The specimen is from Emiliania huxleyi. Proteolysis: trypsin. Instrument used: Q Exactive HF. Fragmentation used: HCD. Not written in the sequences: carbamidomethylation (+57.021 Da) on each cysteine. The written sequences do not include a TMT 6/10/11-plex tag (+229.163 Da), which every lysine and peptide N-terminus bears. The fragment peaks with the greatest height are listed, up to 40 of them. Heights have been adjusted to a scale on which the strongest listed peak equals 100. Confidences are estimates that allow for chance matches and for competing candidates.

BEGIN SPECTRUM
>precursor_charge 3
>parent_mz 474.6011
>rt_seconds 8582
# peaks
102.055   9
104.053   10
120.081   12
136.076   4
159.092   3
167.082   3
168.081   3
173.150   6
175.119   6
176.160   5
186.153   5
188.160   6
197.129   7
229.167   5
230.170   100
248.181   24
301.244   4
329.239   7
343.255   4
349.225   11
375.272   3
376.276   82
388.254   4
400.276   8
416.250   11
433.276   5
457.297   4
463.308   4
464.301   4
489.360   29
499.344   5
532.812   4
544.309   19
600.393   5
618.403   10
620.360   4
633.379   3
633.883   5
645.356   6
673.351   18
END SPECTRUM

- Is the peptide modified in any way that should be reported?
  Nope.

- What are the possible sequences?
  WQEMEIK
Chance of being right: 99%

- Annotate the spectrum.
  m/z 102.055: Imm-E
m/z 104.053: Imm-M
m/z 159.092: Imm-W
m/z 230.170: intact tag
m/z 376.276: y1+
m/z 388.254: a1+
m/z 416.250: b1+
m/z 489.360: y2+
m/z 544.309: b2+
m/z 600.393: y3-H2O+
m/z 618.403: y3+
m/z 645.356: a3+
m/z 673.351: b3+

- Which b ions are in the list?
  b1, b2 and b3.